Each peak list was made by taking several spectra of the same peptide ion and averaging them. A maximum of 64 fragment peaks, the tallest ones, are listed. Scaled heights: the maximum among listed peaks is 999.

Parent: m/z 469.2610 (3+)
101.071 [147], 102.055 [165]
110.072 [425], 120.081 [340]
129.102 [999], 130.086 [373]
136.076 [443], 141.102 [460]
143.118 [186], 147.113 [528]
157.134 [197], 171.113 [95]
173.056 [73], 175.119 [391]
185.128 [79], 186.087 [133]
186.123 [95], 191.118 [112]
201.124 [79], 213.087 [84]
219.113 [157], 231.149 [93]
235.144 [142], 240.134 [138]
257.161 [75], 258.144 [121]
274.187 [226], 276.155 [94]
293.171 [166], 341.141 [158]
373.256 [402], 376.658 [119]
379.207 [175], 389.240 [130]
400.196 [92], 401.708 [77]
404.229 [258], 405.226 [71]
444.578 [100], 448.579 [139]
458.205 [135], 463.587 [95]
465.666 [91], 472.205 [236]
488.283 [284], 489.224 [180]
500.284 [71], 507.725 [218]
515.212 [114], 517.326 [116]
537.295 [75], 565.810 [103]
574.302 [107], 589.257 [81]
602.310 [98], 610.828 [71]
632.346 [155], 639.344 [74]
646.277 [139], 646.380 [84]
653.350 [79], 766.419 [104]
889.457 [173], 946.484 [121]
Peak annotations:
* 147.113 = y1
* 276.155 = y2
* 389.240 = y3
* 646.380 = y5
* 537.295 = y9++
* 610.828 = y10++
* 186.123 = b1
* 404.229 = b3
* 632.346 = b5
* 565.810 = b9++
* 129.102 = y1-H2O
* 130.086 = y1-NH3
* 258.144 = y2-H2O
* 379.207 = y6-NH3++
* 602.310 = y10-NH3++
* 500.284 = b4-NH3
* 463.587 = prec-NH3+++
* 101.071 = Q immonium
* 102.055 = E immonium
* 120.081 = F immonium
* 405.226 = b3 M+1
Assignment: [Carbamidomethyl]-KFAIDQEKLEK
How sure: likely
Could also be: K[Carbamidomethyl]FAIDQEKLEK, long shot
The site of the modification is ambiguous.
Protein match: Transaldolase B (talB, P0A870); Organism: Escherichia coli

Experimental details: Species of origin: Escherichia coli. Fragmentation = HCD.